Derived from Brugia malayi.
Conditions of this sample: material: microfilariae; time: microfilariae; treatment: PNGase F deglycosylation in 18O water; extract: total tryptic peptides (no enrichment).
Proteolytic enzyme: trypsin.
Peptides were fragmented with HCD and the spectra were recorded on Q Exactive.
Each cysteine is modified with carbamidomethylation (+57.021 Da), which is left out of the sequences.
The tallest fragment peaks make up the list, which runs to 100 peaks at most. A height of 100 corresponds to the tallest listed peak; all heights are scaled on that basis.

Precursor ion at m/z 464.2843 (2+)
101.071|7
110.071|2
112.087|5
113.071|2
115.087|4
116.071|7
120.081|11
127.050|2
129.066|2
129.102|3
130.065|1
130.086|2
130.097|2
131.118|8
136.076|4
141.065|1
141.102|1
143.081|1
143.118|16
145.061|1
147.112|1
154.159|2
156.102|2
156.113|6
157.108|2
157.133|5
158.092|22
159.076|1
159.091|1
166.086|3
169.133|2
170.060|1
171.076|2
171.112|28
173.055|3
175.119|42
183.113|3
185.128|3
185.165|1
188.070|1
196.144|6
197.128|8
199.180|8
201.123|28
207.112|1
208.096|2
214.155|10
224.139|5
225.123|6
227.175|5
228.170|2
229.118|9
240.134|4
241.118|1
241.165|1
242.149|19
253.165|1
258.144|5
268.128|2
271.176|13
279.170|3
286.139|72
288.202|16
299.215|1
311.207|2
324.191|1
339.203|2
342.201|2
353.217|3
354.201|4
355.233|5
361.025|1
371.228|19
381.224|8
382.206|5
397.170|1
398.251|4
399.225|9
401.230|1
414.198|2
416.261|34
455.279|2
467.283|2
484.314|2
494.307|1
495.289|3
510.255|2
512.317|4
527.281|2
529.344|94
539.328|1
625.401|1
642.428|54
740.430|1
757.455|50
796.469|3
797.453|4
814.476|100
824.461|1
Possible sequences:
* LGDILQLR 0.99
PTMs: none | Elemental formula: C41H74N12O12 | Mass error: -0.9 ppm | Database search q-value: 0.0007 | Protein: BMA-NOAH-1, isoform a (bma-noah-1, A0A0K0J6N4) | Protein positions: 868-875 | Protein's organism: Brugia malayi | Precursor neutral mass: 926.554 Da | Residues the ladder does not order: none
Marked peaks:
  101.071 imm Q
  112.087 imm R-NH3
  143.118 a2+
  145.061 internal-GD-CO
  157.108 y1-H2O+
  158.092 y1-NH3+
  171.112 b2+
  173.055 internal-GD
  175.119 y1+
  199.180 internal-IL-CO
  201.123 internal-DI-CO
  214.155 internal-LQ-CO
  227.175 internal-IL
  229.118 internal-DI
  242.149 internal-LQ
  258.144 a3+
  268.128 b3-H2O+
  271.176 y2-NH3+
  286.139 b3+
  288.202 y2+
  342.201 internal-DIL
  355.233 internal-ILQ
  371.228 a4+
  398.251 y3-H2O+
  399.225 b4+
  416.261 y3+
  455.279 precursor-H2O++
  529.344 y4+
  625.401 y5-NH3+
  642.428 y5+
  740.430 y6-NH3+
  757.455 y6+
  796.469 y7-H2O+
  797.453 y7-NH3+
  814.476 y7+